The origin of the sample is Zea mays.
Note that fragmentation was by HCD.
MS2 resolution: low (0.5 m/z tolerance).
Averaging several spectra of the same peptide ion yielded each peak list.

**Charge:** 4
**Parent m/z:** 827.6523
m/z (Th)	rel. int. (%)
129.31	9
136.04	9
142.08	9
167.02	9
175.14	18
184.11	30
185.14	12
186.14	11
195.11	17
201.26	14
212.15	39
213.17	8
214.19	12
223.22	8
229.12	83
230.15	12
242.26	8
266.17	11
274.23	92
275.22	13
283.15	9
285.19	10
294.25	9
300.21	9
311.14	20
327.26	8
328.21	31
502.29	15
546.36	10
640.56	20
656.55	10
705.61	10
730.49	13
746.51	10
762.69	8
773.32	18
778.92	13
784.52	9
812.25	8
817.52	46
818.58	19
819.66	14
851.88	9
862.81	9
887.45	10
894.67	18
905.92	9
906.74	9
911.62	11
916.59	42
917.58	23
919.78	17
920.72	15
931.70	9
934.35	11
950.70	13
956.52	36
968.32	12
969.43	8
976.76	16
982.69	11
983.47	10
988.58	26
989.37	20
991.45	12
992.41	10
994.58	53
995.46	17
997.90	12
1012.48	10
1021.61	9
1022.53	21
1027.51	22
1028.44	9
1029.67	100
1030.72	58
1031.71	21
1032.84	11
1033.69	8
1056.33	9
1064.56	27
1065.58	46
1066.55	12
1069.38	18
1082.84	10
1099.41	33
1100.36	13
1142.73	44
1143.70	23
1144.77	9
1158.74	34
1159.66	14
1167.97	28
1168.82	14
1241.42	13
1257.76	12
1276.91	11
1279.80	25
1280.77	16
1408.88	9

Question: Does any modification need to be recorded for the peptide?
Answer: No, nothing to report.

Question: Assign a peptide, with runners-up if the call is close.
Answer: NNVNGQEAFHSENGSAMLQHILVSNNIDVR - 0.99

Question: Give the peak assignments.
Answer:
175.14  y1
201.26  a2
212.15  b2-NH3
229.12  b2
274.23  y2
300.21  a3
328.21  b3
502.29  y4
640.56  y11^2
730.49  y6
784.52  b15-H2O^2
817.52  y7
818.58  y7+i
894.67  b17^2 or y24^3
916.59  y8
917.58  y8+i
934.35  y17^2
956.52  b9-H2O or y26^3
994.58  y27^3
1029.67  y9
1030.72  y9+i
1065.58  y29^3
1099.41  y20^2
1142.73  y10
1143.70  y10+i
1158.74  y21-H2O^2
1167.97  y21^2
1241.42  y22^2
1276.91  y23^2
1279.80  y11
1280.77  y11+i

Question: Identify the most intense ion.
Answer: That peak, m/z 1029.67, is y9: the last 9 residues (LVSNNIDVR), charge 1+.

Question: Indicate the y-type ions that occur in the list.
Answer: y1, y2, y4, y6, y7, y8, y9, y10, y11, y17, y20, y21, y22, y23, y27 and y29.

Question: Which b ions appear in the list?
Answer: b2 and b3.